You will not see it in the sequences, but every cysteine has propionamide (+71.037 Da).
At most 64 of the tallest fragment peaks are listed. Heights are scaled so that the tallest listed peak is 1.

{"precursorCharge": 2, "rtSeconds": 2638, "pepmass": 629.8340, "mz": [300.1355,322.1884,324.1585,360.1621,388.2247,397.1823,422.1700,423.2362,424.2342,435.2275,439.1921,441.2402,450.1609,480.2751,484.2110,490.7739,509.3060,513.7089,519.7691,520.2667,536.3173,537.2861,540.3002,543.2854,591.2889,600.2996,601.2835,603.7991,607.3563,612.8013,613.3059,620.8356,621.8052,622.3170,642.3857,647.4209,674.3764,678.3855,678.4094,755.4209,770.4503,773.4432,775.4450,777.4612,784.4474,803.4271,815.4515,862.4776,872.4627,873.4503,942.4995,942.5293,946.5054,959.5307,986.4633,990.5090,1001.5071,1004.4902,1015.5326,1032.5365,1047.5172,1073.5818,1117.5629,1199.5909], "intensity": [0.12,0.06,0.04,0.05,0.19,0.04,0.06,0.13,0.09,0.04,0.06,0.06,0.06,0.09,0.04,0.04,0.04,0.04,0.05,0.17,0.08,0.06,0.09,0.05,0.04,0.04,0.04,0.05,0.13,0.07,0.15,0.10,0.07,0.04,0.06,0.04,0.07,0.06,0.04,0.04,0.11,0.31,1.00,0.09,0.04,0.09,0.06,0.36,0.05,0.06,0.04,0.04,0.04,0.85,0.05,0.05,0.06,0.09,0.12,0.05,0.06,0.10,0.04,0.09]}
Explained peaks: 322.19 y2 +FR, 423.24 y3 +T, 536.32 y4 +L, 607.36 y5 +A, 678.39 y6 +A, 775.45 y7 +P, 388.22 y7++, 862.48 y8 +S, 959.53 y9 +P, 480.28 y9++, 1073.58 y10 +N, 537.29 y10++, 300.14 b3 +ANN, 397.18 b4 +P, 484.21 b5 +S, 942.50 y9-NH3, 620.84 precursor-H2O++
Putative IDs:
  ANNPSPAALTFR, secure
Modified residues: none
Chemical formula: C55H87N17O17
Theoretical neutral mass: 1257.6466 Da
Error: +5.4 ppm
Matched intensity: 52%
Source protein: SH3-containing GRB2-like protein 3-interacting protein 1 (SGIP1, Q9BQI5)
Organism: Homo sapiens
Cleavage: one end was not made by the enzyme
Order not shown by the fragments: A1-N2, F11-R12

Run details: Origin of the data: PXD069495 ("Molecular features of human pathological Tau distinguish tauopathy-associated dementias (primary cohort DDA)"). Sample species: Homo sapiens. Recorded for this sample: material: cerebral cortex; clinical group: chronic traumatic encephalopathy; extract: sarkosyl-insoluble fraction. Protein digestion was performed with trypsin. Tandem mass spectra were obtained on timsTOF Pro.